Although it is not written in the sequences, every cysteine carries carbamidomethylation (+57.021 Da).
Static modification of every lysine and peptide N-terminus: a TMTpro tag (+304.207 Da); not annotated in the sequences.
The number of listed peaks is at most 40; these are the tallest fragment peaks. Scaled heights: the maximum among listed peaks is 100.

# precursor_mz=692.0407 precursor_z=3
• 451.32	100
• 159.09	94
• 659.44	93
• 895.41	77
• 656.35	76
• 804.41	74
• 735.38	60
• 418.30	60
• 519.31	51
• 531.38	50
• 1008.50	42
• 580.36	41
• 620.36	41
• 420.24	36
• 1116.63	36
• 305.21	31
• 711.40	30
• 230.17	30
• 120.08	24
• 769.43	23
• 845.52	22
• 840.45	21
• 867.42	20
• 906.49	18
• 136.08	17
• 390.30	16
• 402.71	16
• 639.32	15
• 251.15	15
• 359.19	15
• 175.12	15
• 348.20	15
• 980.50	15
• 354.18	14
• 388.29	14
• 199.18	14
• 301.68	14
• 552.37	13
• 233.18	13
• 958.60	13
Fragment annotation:
305.21,intact tag
420.24,b1
451.32,y1
519.31,b2
580.36,y2
620.36,b3
711.40,y3
735.38,b4
840.45,y4
867.42,a5
895.41,b5
980.50,a6
1008.50,b6
Putative peptide: DVTDCLLIEMEK 99%
Mods: only the fixed ones
Elemental formula: C77[13C]14H154N16[15N]4O29S2
Precursor mass error: +0.9 ppm
Matched intensity: 41%
Backbone bonds with an ion: 10 of 11
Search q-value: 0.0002
Protein match: Cytochrome P450 2E1 (Cyp2e1, P05182)
Residues: 264-275
Species: Rattus norvegicus
Observed mass: 2073.100 Da
Another precursor seems to contribute: LIQWLPLHLPQQQR, charge 3, m/z 692.08; its peaks: y1 175.12, b2 531.38, y5 656.35, b3 659.44, y6 769.43, b4 845.52, y7 906.49, b5 958.60, y9 1116.63

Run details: The sample derives from Rattus norvegicus. Experimental condition: strain: Wistar (RjHan:WI), male; material: liver; fraction: 1. Proteolysis: trypsin. The mass spectrometer used was Q Exactive HF, with HCD as the fragmentation method.